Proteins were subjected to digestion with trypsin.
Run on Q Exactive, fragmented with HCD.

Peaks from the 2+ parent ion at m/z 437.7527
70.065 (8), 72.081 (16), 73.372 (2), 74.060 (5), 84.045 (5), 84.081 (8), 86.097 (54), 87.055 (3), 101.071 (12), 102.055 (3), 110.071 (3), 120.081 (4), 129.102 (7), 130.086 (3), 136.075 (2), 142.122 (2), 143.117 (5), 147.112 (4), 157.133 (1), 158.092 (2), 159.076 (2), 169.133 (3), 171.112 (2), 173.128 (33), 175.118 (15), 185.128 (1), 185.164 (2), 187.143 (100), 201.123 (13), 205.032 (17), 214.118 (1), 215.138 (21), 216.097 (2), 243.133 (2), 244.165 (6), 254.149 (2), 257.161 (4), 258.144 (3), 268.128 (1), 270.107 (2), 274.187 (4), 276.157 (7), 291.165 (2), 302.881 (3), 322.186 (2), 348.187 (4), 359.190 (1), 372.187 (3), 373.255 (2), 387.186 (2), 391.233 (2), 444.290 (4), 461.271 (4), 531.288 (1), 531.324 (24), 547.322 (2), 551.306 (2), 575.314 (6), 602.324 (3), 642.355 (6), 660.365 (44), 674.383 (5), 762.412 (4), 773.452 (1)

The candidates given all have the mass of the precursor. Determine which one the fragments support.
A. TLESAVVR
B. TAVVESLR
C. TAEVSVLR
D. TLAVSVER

A.

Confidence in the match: almost certain
Labelled peaks:
72.08 → immonium V
74.06 → a1
84.05 → immonium E-H2O
86.10 → immonium L/I
102.06 → immonium E
143.12 → int AV-CO
158.09 → y1-NH3
159.08 → int SA
171.11 → int AV
175.12 → y1
187.14 → a2
215.14 → b2
243.13 → int LE
257.16 → y2-NH3
258.14 → int SAV
274.19 → y2
373.26 → y3
387.19 → int ESAV
444.29 → y4
531.32 → y5
642.36 → y6-H2O
660.37 → y6
773.45 → y7